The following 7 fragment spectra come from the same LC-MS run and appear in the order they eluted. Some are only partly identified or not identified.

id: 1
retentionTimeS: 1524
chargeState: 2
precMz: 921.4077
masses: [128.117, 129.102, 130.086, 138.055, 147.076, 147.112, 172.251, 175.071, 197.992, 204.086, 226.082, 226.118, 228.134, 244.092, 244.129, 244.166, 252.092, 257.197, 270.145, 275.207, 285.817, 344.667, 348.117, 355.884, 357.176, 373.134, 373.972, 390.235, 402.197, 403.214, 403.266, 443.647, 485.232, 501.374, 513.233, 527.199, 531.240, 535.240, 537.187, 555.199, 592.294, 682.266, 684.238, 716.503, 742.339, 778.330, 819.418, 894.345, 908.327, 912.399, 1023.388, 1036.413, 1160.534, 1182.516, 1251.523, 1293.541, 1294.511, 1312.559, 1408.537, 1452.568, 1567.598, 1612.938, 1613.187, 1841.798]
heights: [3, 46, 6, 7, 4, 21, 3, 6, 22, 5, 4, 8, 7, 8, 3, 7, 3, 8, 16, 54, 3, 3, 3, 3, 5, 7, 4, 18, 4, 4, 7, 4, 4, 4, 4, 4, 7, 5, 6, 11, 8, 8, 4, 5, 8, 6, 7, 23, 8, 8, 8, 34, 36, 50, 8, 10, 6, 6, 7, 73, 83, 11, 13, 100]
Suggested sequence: SSLNEEPDEVQSDDKK with a sodium ion in place of a proton (+21.982 Da) (unlocalised)
Match confidence: strong, 90%
Peak annotations:
- 129.102: y1-H2O
- 130.086: y1-NH3
- 147.076: a2
- 147.112: y1
- 175.071: b2
- 226.082: internal NE-H2O
- 228.134: internal LN
- 244.092: internal NE
- 244.129: internal DK
- 257.197: y2-H2O
- 270.145: b3-H2O
- 275.207: y2
- 357.176: internal LNE
- 390.235: y3
- 402.197: b4
- 513.233: b5-H2O
- 531.240: b5
- 592.294: y5
- 682.266: b6
- 819.418: y7
- 894.345: b8
- 912.399: precursor-H2O++
- 1023.388: b9
- 1160.534: y10
- 1293.541: y11-H2O
- 1452.568: b13
- 1567.598: b14
- 1841.798: precursor

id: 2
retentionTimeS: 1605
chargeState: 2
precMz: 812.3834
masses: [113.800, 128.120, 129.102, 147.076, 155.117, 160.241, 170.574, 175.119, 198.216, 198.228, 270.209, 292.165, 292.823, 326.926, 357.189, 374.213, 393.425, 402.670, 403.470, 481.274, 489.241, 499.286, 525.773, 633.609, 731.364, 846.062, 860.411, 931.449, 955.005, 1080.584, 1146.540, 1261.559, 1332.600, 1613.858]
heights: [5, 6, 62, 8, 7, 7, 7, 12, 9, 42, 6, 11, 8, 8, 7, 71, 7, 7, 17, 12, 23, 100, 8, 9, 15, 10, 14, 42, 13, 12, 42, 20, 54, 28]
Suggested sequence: KYADSQAELEN[Deamidated]AQR
Match confidence: very strong, 99%
Peak annotations:
- 175.119: y1
- 292.165: b2
- 357.189: y3-NH3
- 374.213: y3
- 489.241: y4
- 731.364: y6
- 860.411: y7
- 931.449: y8
- 1146.540: y10
- 1261.559: y11
- 1332.600: y12

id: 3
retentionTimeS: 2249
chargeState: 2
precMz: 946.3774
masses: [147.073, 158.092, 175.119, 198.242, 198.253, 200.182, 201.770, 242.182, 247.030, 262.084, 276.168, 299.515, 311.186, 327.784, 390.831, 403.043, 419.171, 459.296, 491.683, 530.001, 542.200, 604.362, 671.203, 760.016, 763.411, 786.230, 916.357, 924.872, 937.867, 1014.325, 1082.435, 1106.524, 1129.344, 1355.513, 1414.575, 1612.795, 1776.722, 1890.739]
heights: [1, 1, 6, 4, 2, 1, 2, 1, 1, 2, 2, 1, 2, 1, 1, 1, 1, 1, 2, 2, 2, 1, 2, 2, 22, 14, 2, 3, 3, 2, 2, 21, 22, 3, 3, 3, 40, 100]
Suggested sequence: DGQC[Carbamidomethyl]STDNNDIITC[Carbamidomethyl]TR + a sodium ion in place of a proton (+21.982 Da) (site open)
Match confidence: weak, 40%
Alternative assignments: something unlisted - weak, 60%
Peak annotations:
- 158.092: y1-NH3
- 175.119: y1
- 262.084: internal TC[Carbamidomethyl]
- 276.168: y2
- 419.171: y3-NH3
- 763.411: y6
- 786.230: b7
- 937.867: precursor-NH3++
- 1014.325: b9
- 1106.524: y9
- 1129.344: b10
- 1355.513: b12
- 1414.575: y12-NH3
- 1776.722: y15

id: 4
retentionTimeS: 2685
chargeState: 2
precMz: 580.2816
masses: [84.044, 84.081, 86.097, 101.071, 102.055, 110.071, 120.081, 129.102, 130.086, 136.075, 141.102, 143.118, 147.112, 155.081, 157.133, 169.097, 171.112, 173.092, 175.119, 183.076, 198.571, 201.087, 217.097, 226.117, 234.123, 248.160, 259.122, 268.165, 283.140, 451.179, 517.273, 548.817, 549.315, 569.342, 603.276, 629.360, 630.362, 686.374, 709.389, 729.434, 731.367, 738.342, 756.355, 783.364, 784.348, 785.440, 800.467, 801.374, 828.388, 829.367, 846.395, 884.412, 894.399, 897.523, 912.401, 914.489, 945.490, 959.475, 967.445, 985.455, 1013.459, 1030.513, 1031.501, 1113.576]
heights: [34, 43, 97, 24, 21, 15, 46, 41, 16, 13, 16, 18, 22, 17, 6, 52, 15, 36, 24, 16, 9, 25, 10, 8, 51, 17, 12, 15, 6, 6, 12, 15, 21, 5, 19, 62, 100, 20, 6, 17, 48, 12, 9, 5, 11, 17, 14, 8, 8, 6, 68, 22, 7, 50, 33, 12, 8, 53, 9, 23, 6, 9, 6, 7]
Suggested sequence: EALDGYLQTK with a sodium ion in place of a proton (+21.982 Da) (unlocalised)
Match confidence: strong, 90%
Peak annotations:
- 84.044: immonium E-H2O
- 84.081: immonium K-NH3
- 86.097: immonium L/I
- 101.071: immonium Q
- 102.055: a1
- 129.102: y1-H2O
- 130.086: y1-NH3
- 136.075: immonium Y
- 147.112: y1
- 173.092: a2
- 183.076: b2-H2O
- 201.087: b2
- 248.160: y2
- 451.179: b4
- 709.389: y6
- 756.355: a7
- 784.348: b7
- 828.388: y7-H2O
- 829.367: y7-NH3
- 846.395: y7
- 884.412: a8
- 894.399: b8-H2O
- 912.401: b8
- 959.475: y8
- 985.455: a9
- 1013.459: b9
- 1030.513: y9

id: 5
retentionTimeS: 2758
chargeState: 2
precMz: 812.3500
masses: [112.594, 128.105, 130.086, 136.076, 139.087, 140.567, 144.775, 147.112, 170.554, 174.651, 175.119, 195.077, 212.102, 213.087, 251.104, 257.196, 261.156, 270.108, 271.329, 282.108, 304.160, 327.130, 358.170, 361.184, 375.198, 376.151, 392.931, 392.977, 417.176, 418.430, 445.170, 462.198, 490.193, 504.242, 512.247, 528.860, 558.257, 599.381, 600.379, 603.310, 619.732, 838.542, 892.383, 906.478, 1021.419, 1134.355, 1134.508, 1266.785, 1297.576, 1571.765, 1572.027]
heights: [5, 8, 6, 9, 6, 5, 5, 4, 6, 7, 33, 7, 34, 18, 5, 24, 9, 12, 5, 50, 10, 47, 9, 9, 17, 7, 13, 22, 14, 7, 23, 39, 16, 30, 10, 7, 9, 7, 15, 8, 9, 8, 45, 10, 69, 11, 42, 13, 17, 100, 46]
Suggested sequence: [Carbamidomethyl]-GPDYLEC[Carbamidomethyl]EVENGGK
Match confidence: moderate, 65%
Alternative assignments: something unlisted - very weak, 35%
Peak annotations:
- 130.086: y1-NH3
- 136.076: immonium Y
- 147.112: y1
- 212.102: b2
- 261.156: y3
- 327.130: b3
- 358.170: y4-NH3
- 375.198: y4
- 376.151: internal PDY
- 462.198: a4
- 490.193: b4
- 504.242: y5
- 603.310: y6
- 892.383: y8
- 1021.419: y9
- 1134.508: y10
- 1297.576: y11

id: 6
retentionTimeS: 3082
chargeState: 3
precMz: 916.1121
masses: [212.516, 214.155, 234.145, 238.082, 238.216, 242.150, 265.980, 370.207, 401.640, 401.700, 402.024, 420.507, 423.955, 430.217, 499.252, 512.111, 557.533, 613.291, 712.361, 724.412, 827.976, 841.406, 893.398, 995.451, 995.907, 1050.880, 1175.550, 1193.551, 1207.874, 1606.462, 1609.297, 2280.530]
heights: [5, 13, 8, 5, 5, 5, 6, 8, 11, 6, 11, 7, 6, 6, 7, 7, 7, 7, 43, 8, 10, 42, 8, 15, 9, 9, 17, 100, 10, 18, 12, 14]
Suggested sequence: [Carbamidomethyl]-AIQENVEVVGVTEQPTTSVESEESK
Match confidence: weak, 40%
Alternative assignments: something unlisted - weak, 60%
Peak annotations:
- 214.155: a2
- 234.145: y2
- 242.150: b2
- 370.207: b3
- 499.252: b4
- 613.291: b5
- 712.361: b6
- 841.406: b7
- 995.451: y9
- 1175.550: y11-H2O
- 1193.551: y11

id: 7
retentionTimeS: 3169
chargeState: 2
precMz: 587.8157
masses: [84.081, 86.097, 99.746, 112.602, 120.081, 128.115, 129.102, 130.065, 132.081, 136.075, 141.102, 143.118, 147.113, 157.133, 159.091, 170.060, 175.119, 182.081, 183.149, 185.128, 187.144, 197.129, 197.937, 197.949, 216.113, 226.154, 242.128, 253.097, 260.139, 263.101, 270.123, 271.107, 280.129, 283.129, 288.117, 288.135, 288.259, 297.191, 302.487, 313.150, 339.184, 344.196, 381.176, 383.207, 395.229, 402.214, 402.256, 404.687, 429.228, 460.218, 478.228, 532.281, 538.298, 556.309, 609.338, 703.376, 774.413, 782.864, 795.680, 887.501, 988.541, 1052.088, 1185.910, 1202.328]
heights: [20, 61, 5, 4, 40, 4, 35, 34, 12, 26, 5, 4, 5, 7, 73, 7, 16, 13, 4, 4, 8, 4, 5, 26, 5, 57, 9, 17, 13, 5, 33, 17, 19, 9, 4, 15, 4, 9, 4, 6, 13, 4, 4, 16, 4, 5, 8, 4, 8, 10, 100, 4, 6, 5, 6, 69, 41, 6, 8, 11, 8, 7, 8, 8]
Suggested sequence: WTIAPKPTNF
Match confidence: very strong, 99%
Peak annotations:
- 84.081: immonium K-NH3
- 86.097: immonium L/I
- 120.081: immonium F
- 157.133: internal IA-CO
- 159.091: immonium W
- 185.128: internal IA
- 226.154: internal PK
- 260.139: a2
- 263.101: y2-NH3
- 270.123: b2-H2O
- 280.129: y2
- 288.135: b2
- 297.191: internal APK
- 313.150: internal PTN
- 381.176: y3
- 383.207: b3-H2O
- 460.218: y4-H2O
- 478.228: y4
- 538.298: internal PKPTN
- 703.376: y6
- 774.413: y7
- 887.501: y8
- 988.541: y9

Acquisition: The sample originates from Schistosoma mansoni. Experimental condition: material: esophageal fragment of adult worm; time: adult, 45 days after mouse infection. Proteins were digested with trypsin. Data acquired on Q Exactive HF.